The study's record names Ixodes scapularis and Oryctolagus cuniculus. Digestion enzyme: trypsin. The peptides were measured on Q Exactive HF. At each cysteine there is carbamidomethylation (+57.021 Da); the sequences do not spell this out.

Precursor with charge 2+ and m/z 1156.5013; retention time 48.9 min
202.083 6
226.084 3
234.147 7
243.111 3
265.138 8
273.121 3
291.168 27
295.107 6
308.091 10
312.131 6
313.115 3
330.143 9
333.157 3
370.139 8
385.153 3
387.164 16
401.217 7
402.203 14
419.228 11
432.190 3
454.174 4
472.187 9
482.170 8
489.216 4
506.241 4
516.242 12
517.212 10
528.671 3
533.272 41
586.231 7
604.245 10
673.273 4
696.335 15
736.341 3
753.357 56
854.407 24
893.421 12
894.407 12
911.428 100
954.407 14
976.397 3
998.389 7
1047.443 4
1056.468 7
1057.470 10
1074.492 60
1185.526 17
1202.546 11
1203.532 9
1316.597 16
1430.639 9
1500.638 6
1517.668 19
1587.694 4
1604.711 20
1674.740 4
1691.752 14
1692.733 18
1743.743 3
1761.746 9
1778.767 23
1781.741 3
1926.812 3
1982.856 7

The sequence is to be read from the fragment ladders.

From precursor m/z 1156.5013 and charge 2+, the neutral mass comes to 2310.988 Da.

From the C-terminus, the y series, with water plus one proton (19.018) as its origin:
y2 234.147: +215.129 = a gap consistent with K + S
y3 291.168: +57.021 = G
y4 419.228: +128.060 = Q
y5 533.272: +114.044 = N
y6 696.335: +163.063 = Y
y7 753.357: +57.022 = G
y8 854.407: +101.050 = T
y9 911.428: +57.021 = G
y10 1074.492: +163.064 = Y
y11 1202.546: +128.054 = Q
y12 1316.597: +114.051 = N
y13 1430.639: +114.042 = N
y14 1517.668: +87.029 = S
y15 1604.711: +87.043 = S
y17 1778.767: +174.056 = tentatively S + S
y19 1982.856: +204.089 = a gap consistent with F + G
The last y ion falls 329.14 short of MH+, which corresponds to a stretch of undetermined residues

The b series is read from the N-terminus and starts from a proton (1.007):
b2 202.083: +201.076 = a gap consistent with N + S
b3 330.143: +128.060 = Q
b4 387.164: +57.021 = G

The complement of y 1778.767 lies 147.07 from b 387.164: F

Partial sequence: <201.076>QGF<174.056>SSNNQYGTGYNQG<215.129>.

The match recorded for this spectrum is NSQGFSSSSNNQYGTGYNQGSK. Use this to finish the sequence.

201.076 Da is NS, whose residues add up to 201.075.
174.056 Da is SS, whose residues add up to 174.064.
215.129 Da is SK, whose residues add up to 215.127.
The peptide's calculated mass is 2310.974 Da.

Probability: 99%
Marked peaks:
m/z 202.08: b2
m/z 234.15: y2
m/z 243.11: internal NQ
m/z 273.12: internal SQG
m/z 291.17: y3
m/z 312.13: b3-H2O
m/z 313.12: b3-NH3
m/z 330.14: b3
m/z 333.16: internal QGF
m/z 370.14: b4-NH3
m/z 387.16: b4
m/z 401.22: y4-H2O
m/z 402.20: y4-NH3
m/z 419.23: y4
m/z 516.24: y5-NH3
m/z 517.21: b5-NH3
m/z 533.27: y5
m/z 604.25: b6-NH3
m/z 696.34: y6
m/z 753.36: y7
m/z 854.41: y8
m/z 893.42: y9-H2O
m/z 894.41: y9-NH3
m/z 911.43: y9
m/z 1047.44: y20-NH3++
m/z 1057.47: y10-NH3
m/z 1074.49: y10
m/z 1185.53: y11-NH3
m/z 1202.55: y11
m/z 1316.60: y12
m/z 1430.64: y13
m/z 1500.64: y14-NH3
m/z 1517.67: y14
m/z 1604.71: y15
m/z 1761.75: y17-NH3
m/z 1778.77: y17
m/z 1982.86: y19